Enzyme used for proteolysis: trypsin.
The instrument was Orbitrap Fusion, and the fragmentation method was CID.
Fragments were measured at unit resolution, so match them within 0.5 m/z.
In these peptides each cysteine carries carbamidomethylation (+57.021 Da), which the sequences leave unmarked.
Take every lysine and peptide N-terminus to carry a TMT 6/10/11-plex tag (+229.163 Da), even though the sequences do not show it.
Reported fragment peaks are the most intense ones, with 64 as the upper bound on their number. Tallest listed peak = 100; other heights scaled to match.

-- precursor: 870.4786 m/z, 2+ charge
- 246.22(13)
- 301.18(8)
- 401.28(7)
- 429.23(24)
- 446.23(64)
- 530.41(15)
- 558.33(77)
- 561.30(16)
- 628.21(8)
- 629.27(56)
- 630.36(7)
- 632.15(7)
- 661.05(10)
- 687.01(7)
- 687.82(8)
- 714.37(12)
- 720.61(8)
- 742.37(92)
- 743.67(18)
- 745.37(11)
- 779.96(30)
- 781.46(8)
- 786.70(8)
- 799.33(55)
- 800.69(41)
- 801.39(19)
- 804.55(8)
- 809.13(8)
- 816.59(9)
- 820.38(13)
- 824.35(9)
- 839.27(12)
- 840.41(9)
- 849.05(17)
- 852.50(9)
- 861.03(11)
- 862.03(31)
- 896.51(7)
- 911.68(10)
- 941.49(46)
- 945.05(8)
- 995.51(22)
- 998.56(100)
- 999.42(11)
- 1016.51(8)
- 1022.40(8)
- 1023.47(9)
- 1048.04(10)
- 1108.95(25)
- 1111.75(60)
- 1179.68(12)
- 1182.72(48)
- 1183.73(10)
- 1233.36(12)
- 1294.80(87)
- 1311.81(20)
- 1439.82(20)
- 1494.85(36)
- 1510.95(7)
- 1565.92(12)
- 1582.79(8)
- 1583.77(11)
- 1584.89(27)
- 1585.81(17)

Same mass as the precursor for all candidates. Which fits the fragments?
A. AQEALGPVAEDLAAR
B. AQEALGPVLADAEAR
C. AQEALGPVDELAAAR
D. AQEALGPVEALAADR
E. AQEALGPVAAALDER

Best fit: B

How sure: 99%
Peak labels: [(246.22, "y2"), (446.23, "y4"), (561.30, "y5"), (632.15, "y6"), (745.37, "y7"), (941.49, "y9"), (998.56, "y10"), (1111.75, "y11"), (1182.72, "y12"), (1311.81, "y13"), (1439.82, "y14"), (720.61, "y14^2"), (301.18, "b1"), (429.23, "b2"), (558.33, "b3"), (629.27, "b4"), (742.37, "b5"), (799.33, "b6"), (896.51, "b7"), (995.51, "b8"), (1179.68, "b10"), (1294.80, "b11"), (1494.85, "b13"), (1565.92, "b14"), (781.46, "b6-H2O"), (401.28, "a2"), (530.41, "a3"), (714.37, "a5"), (630.36, "b4 13C"), (999.42, "y10 13C"), (1183.73, "y12 13C")]